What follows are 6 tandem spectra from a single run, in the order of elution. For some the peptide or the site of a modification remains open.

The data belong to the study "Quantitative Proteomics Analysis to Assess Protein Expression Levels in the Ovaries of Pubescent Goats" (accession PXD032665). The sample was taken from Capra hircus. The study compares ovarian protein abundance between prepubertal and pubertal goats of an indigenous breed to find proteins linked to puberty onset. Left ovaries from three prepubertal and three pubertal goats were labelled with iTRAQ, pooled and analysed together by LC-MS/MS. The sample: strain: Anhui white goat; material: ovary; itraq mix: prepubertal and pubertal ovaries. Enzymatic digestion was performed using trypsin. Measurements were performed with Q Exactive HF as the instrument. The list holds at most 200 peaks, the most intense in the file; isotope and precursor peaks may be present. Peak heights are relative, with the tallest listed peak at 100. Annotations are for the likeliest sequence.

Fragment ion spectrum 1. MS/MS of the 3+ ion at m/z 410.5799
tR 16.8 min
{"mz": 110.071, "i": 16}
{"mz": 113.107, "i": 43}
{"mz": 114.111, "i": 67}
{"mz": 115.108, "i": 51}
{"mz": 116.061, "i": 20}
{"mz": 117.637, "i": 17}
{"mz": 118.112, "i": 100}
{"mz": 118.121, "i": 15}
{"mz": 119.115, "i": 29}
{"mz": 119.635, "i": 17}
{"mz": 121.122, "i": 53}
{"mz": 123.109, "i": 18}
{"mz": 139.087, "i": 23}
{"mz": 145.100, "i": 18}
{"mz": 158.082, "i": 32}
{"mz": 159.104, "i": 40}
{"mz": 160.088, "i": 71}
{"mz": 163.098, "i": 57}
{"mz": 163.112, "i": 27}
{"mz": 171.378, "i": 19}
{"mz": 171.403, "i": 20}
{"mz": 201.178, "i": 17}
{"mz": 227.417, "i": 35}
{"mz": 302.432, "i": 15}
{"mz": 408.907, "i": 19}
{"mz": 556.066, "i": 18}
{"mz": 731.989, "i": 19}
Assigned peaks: none
Sequence: none found

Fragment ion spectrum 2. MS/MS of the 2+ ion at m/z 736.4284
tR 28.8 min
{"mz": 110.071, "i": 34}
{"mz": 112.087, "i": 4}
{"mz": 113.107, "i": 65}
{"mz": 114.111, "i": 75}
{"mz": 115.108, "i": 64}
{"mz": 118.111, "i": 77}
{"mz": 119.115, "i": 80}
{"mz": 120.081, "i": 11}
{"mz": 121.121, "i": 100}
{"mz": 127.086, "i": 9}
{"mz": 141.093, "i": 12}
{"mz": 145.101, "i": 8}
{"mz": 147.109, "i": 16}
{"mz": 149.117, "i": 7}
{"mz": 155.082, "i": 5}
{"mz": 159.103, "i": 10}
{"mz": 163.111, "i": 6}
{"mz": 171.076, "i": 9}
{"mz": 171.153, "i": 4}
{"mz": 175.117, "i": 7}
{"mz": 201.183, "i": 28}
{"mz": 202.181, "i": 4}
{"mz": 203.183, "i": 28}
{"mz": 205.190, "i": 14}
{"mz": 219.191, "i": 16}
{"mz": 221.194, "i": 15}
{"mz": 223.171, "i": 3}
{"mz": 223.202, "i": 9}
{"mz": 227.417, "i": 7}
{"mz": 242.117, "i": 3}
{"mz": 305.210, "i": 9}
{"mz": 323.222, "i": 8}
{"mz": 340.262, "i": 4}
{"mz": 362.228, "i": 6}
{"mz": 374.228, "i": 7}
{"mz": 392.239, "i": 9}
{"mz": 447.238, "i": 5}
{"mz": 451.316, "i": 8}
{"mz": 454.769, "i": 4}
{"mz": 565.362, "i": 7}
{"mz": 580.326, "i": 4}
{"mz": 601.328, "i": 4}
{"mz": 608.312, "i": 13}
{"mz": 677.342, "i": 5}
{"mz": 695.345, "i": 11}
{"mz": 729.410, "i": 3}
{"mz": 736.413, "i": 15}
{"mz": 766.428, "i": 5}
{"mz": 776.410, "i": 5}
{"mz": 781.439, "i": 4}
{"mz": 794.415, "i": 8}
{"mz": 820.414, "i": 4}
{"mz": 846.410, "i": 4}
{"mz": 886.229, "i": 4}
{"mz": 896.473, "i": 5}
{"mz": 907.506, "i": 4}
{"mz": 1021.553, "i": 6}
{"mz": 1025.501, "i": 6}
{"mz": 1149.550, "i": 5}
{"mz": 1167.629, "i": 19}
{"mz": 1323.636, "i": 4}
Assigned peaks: reporter ion (113.11) | reporter ion (114.11) | reporter ion (115.11) | reporter ion (118.11) | reporter ion (119.12) | reporter ion (121.12) | intact tag (305.21) | b1 (392.24) | y1 (451.32) | y2 (565.36) | a3 (580.33) | b3 (608.31) | b4-18 (677.34) | b4 (695.35) | b5-18 (776.41) | b5 (794.42) | b6 (907.51) | b7 (1021.55)
Sequence: (itraq8)-SSESVLNK(itraq8) (probable, 85%)
Chemical formula: C49[13C]14H110N16[15N]2O21
Protein: Transcription activation suppressor (TASOR, A0A452F7L9)

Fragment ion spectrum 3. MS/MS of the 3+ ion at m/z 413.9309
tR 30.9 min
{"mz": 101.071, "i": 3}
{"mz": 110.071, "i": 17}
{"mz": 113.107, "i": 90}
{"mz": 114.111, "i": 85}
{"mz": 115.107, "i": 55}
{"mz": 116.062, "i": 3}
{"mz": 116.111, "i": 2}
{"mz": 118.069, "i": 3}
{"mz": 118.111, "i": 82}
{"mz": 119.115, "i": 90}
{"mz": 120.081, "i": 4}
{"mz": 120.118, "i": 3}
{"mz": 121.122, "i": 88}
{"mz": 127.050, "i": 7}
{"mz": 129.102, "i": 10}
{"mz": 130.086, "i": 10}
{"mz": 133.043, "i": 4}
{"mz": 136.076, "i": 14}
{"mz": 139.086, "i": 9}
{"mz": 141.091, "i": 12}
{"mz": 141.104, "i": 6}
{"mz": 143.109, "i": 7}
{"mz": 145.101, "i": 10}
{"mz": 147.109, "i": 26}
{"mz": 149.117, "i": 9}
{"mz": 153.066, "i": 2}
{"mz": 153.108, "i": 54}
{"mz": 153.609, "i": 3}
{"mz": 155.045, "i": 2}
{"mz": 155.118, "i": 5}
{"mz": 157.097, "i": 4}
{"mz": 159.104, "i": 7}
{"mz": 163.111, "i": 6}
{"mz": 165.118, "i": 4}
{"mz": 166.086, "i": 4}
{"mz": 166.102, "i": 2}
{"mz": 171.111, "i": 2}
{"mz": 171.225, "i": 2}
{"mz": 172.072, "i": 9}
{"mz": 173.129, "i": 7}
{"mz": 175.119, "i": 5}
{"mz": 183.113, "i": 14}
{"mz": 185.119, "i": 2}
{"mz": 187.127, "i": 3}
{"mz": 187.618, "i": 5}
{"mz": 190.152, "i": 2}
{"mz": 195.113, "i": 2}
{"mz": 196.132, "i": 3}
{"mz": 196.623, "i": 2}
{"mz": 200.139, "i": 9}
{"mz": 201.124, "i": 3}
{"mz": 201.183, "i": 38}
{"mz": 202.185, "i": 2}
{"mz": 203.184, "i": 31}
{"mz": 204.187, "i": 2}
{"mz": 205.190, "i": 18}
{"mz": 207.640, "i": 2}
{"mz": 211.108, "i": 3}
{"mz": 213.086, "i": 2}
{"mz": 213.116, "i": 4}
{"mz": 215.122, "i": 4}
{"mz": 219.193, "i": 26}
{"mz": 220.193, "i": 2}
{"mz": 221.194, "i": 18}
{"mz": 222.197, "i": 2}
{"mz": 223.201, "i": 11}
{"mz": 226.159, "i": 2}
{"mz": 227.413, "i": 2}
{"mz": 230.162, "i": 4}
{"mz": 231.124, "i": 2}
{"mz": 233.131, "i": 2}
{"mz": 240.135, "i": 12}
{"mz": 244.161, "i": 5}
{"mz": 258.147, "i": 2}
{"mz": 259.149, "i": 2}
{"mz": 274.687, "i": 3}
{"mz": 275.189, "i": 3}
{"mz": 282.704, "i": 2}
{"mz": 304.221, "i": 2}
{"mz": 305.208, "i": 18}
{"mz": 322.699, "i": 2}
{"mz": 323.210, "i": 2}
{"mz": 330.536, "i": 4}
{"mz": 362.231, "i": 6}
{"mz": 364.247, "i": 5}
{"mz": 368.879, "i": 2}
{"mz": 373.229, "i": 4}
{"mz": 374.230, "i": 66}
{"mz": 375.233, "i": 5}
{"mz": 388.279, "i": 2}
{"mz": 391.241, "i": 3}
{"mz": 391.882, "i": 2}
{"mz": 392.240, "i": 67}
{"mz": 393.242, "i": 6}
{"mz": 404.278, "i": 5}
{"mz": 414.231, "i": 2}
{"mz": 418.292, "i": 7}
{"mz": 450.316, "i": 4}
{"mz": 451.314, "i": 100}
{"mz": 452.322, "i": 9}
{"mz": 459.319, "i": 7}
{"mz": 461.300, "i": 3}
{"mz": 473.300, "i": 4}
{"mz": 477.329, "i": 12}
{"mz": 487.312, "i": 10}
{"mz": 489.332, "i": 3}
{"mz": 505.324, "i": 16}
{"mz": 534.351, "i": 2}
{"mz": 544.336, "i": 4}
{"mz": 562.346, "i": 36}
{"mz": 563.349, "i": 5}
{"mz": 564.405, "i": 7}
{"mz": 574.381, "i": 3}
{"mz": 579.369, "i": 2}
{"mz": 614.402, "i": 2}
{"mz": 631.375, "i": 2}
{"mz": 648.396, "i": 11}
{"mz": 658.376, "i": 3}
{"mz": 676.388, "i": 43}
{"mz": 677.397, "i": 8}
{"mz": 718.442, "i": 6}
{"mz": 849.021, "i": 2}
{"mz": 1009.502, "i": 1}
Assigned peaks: reporter ion (113.11) | reporter ion (114.11) | reporter ion (115.11) | reporter ion (116.11) | reporter ion (118.11) | reporter ion (119.12) | reporter ion (120.12) | reporter ion (121.12) | internal GGG (172.07) | y1^2 (226.16) | y2^2 (282.70) | intact tag (305.21) | a1 (364.25) | b1 (392.24) | b1 13C (393.24) | y1 (451.31) | y1 13C (452.32) | a2 (477.33) | b2-18 (487.31) | b2 (505.32) | a3 (534.35) | b3-18 (544.34) | b3 (562.35) | b3 13C (563.35) | y2 (564.41) | a5 (648.40) | b5-18 (658.38) | b5 (676.39) | b5 13C (677.40) | y5-17 (718.44)
Sequence: (itraq8)-SLGGGIK(itraq8) (possible, 45%)

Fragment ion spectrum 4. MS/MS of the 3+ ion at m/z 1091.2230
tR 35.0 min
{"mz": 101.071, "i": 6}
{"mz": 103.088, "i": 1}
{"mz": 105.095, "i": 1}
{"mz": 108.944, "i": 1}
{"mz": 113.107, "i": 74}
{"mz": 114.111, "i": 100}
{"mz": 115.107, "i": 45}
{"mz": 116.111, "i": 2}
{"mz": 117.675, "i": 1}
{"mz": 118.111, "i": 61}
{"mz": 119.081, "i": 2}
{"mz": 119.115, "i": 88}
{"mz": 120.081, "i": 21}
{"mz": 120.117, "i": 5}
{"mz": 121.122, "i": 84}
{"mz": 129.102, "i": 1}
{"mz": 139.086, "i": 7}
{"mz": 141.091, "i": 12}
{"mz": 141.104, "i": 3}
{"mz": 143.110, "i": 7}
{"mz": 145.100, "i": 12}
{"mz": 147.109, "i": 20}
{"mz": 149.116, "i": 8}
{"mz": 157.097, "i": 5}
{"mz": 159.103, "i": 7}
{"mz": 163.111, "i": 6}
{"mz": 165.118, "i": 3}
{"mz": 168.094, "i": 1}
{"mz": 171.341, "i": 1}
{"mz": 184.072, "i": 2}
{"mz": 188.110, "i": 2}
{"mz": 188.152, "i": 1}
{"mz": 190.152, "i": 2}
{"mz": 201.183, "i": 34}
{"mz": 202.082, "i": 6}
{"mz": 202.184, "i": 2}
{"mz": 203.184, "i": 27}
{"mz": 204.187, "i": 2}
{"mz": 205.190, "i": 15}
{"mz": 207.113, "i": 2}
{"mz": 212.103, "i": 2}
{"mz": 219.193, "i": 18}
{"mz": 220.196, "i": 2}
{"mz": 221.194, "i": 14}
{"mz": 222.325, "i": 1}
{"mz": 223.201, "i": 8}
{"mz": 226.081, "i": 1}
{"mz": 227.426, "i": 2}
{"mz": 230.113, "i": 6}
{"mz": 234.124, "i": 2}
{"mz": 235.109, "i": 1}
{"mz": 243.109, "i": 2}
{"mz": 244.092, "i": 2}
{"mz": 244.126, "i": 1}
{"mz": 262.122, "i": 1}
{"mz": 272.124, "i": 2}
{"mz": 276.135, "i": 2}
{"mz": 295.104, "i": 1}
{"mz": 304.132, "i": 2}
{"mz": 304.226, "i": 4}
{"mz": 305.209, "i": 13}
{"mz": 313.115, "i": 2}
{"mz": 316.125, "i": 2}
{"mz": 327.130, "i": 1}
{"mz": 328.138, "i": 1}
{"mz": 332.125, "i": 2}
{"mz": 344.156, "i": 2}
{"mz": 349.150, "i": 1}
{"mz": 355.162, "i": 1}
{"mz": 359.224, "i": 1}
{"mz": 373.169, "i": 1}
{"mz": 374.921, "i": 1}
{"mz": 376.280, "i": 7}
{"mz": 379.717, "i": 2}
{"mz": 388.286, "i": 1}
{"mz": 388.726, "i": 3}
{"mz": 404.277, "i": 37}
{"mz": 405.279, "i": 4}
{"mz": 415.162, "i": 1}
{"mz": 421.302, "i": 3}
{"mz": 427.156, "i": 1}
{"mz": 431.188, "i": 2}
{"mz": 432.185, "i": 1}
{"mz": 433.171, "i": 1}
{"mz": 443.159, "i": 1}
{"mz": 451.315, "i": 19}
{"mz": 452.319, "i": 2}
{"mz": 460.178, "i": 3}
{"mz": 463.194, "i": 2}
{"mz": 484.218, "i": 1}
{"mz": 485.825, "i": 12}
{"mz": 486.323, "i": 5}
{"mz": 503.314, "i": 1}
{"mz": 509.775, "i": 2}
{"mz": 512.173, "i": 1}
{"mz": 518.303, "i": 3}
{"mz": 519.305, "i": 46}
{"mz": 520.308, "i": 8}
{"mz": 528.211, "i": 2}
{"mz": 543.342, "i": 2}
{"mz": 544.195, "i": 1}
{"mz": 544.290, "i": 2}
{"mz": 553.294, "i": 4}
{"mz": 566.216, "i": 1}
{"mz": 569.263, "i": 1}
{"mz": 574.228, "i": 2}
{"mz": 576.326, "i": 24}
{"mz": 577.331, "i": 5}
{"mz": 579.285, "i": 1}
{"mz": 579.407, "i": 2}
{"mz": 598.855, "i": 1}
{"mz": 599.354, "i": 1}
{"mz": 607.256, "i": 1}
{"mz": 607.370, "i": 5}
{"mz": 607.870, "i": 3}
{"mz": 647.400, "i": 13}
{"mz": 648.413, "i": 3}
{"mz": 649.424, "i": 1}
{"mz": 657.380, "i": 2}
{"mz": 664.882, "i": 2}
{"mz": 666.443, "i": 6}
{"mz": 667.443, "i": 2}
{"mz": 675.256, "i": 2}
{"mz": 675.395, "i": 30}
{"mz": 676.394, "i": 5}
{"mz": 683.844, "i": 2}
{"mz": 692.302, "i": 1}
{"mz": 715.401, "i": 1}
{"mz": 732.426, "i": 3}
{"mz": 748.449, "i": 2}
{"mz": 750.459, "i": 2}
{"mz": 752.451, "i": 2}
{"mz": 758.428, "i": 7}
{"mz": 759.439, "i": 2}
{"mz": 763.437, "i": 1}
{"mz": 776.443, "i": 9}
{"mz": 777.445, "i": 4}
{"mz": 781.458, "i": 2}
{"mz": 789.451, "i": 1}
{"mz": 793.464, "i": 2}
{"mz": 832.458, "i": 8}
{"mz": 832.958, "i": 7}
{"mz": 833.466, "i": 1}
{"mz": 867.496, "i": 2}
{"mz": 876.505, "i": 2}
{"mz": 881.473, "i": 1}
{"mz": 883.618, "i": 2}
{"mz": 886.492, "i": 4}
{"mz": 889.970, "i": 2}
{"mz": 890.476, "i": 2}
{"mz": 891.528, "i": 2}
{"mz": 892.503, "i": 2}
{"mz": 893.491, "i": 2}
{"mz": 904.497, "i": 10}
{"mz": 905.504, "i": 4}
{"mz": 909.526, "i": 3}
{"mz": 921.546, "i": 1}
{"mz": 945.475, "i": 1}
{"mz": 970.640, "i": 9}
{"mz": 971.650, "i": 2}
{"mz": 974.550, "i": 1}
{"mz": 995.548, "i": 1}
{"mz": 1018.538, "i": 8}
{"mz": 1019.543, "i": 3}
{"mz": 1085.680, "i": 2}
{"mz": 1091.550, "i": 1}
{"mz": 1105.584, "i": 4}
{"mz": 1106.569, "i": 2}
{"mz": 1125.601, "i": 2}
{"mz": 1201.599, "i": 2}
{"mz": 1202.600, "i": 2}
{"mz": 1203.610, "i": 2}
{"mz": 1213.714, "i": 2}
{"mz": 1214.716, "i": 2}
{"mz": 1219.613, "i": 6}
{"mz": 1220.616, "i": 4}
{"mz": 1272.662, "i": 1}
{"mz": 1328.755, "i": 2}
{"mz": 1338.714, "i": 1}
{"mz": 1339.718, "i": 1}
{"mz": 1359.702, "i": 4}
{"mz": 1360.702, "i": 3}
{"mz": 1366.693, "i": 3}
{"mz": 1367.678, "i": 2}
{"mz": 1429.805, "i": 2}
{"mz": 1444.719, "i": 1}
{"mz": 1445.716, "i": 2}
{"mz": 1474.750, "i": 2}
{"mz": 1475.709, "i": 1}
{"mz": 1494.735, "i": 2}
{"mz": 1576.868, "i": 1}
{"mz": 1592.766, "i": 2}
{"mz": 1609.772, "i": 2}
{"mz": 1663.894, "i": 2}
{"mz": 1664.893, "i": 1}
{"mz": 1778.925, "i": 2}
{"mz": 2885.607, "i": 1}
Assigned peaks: none
Sequence: none found

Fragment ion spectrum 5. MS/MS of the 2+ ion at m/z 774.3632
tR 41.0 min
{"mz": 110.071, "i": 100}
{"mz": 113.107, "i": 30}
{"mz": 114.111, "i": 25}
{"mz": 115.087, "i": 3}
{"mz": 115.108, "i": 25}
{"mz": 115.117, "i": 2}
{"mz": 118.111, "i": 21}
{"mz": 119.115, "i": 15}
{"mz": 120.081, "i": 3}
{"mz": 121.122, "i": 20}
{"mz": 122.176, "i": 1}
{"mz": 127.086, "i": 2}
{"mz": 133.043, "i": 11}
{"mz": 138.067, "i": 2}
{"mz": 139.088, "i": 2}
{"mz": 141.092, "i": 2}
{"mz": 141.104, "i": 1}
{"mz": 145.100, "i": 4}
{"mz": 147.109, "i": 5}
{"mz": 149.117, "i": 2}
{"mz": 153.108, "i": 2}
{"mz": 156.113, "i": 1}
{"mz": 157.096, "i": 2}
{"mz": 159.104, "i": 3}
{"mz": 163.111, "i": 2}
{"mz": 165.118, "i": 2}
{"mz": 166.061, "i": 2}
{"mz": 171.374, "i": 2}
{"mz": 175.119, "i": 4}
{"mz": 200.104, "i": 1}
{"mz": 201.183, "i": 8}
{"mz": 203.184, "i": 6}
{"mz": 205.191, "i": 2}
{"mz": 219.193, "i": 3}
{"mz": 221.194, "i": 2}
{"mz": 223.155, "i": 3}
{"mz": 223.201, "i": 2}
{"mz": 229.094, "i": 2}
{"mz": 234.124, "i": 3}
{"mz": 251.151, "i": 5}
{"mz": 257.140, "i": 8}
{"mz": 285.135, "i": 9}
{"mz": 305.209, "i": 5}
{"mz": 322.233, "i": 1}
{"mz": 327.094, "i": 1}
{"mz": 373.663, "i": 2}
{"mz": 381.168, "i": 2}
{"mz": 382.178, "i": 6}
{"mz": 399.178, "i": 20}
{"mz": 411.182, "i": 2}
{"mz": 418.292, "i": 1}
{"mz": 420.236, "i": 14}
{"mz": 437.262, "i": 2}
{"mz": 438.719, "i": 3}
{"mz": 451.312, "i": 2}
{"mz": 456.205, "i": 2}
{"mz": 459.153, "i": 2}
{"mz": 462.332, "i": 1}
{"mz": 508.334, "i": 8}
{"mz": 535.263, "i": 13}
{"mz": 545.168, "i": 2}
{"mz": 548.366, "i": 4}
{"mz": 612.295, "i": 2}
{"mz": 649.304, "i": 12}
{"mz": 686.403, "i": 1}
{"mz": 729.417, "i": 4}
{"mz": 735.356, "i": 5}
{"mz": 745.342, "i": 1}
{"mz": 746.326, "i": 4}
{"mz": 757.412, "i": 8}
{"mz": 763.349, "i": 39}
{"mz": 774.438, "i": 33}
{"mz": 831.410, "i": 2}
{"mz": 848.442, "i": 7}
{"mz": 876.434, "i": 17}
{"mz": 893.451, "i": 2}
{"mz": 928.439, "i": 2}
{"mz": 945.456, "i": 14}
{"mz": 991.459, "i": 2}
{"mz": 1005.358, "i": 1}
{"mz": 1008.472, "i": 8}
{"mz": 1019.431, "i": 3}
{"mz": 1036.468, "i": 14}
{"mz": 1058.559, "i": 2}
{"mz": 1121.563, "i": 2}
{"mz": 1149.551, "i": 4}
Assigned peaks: none
Sequence: unassigned

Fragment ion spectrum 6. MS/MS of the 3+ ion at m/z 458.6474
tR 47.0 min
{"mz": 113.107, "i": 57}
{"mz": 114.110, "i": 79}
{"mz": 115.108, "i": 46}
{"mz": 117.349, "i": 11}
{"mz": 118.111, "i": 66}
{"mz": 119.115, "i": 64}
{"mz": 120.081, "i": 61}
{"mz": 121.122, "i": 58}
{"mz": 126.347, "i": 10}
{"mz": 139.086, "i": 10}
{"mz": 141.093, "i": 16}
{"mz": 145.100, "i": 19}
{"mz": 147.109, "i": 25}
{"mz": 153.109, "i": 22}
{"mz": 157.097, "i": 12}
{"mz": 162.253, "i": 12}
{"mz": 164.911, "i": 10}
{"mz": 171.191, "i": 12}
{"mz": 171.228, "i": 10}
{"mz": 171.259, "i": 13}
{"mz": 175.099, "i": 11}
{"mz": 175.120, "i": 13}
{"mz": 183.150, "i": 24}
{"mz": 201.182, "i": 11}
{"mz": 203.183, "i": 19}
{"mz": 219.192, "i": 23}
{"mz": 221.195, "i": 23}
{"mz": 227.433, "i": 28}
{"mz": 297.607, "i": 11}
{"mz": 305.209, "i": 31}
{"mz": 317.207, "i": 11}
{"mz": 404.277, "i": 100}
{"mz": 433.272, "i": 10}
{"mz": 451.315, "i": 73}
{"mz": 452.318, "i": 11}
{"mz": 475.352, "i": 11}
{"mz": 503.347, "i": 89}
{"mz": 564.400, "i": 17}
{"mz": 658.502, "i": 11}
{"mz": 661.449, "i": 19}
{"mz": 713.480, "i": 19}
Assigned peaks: reporter ion (113.11) | reporter ion (114.11) | reporter ion (115.11) | reporter ion (118.11) | reporter ion (119.12) | reporter ion (121.12) | intact tag (305.21) | b1 (404.28) | y1 (451.32) | y1 13C (452.32) | a2 (475.35) | b2 (503.35) | y2 (564.40) | y3 (661.45) | b4 (713.48)
Sequence: (itraq8)-VVPLPLK(itraq8) (probable, 85%)
Chemical formula: C52[13C]14H116N14[15N]2O14